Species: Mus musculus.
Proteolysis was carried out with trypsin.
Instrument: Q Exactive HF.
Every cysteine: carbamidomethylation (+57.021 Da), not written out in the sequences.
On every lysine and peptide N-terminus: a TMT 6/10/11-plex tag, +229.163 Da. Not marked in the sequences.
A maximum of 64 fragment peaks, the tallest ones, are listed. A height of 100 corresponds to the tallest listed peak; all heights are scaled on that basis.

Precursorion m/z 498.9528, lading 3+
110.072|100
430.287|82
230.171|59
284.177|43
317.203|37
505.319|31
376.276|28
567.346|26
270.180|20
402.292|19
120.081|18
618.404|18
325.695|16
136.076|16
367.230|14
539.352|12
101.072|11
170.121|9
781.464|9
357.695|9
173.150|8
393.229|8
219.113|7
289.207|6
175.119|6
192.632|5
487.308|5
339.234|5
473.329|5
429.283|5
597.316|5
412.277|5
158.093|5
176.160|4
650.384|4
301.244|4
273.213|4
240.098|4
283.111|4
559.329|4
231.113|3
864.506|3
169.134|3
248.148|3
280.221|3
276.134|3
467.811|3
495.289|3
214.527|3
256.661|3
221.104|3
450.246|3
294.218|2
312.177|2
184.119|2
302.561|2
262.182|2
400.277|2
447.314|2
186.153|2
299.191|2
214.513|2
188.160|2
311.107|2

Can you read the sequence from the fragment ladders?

The neutral mass calculated from the precursor m/z 498.9528 and charge 3+ is 1493.837 Da.

y ions read from the C-terminal end; the starting point is water plus a proton (19.018):
y1 376.276: +357.258 = K(+229.16)
y2 505.319: +129.043 = E
y3 618.404: +113.085 = L/I
y4 781.464: +163.060 = Y
MH+ - last y ion: 713.38 = a gap (residues unknown)

b ladder (N-terminus first), start = proton (1.007):
b1 317.203: +316.196 = S with the terminal +229.16
b2 430.287: +113.084 = L/I
b3 567.346: +137.059 = H

b 567.346 plus y 781.464 differs from the neutral mass plus two protons by 147.04 = M(+15.99)

SLHM[Oxidation]YLEK matches; calculated mass 1493.832 Da. Telling L from I takes more than these masses.

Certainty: very high
Assigned peaks:
- 376.28: y_1 +K
- 505.32: y_2 +E
- 618.40: y_3 +L
- 781.46: y_4 +Y
- 317.20: b_1 +S
- 430.29: b_2 +L
- 567.35: b_3 +H
- 284.18: b_3²⁺
- 357.70: b_4²⁺ +M[Oxidation]
- 487.31: y_2-H2O
- 864.51: y_5-CH4SO
- 412.28: b_2-H2O
- 650.38: b_4-CH4SO
- 289.21: a_1
- 402.29: a_2
- 539.35: a_3
- 283.11: internal M[Oxidation]Y-CO
- 311.11: internal M[Oxidation]Y
- 110.07: imm. H
- 136.08: imm. Y
- 230.17: cleaved tag